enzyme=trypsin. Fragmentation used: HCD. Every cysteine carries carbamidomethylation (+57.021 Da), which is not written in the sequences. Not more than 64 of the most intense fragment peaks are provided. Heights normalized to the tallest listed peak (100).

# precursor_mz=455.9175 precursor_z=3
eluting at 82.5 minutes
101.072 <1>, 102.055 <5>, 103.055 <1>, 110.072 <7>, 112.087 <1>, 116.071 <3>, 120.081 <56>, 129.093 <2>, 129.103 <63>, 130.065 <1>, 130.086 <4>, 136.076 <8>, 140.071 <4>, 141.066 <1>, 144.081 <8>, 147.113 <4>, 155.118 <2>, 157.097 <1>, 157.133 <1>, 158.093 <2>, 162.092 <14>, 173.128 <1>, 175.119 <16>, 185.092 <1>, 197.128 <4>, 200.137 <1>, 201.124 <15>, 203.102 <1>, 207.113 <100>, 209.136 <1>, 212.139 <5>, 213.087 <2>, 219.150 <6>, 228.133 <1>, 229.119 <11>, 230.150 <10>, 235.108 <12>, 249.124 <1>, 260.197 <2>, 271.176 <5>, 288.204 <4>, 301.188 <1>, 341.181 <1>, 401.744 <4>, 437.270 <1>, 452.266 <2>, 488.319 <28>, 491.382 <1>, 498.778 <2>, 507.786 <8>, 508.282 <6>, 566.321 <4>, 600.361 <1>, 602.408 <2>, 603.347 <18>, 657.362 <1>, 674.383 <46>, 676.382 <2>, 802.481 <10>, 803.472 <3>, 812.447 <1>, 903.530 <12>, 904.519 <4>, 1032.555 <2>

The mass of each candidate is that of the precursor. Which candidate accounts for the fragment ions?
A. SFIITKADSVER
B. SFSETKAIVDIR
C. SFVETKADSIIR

SFVETKADSIIR, listed as C.

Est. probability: 0.99
Matched peaks:
102.055 immonium E
112.087 immonium R-NH3
120.081 immonium F
158.093 y1-NH3
173.128 internal SI-CO
175.119 y1
201.124 internal SI
207.113 a2
212.139 internal TK-H2O
229.119 internal VE
230.150 internal TK
235.108 b2
271.176 y2-NH3
288.204 y2
301.188 internal TKA
401.744 y7++
452.266 y8++
488.319 y4
507.786 y9-H2O++
566.321 y10++
603.347 y5
657.362 y6-NH3
674.383 y6
802.481 y7
903.530 y8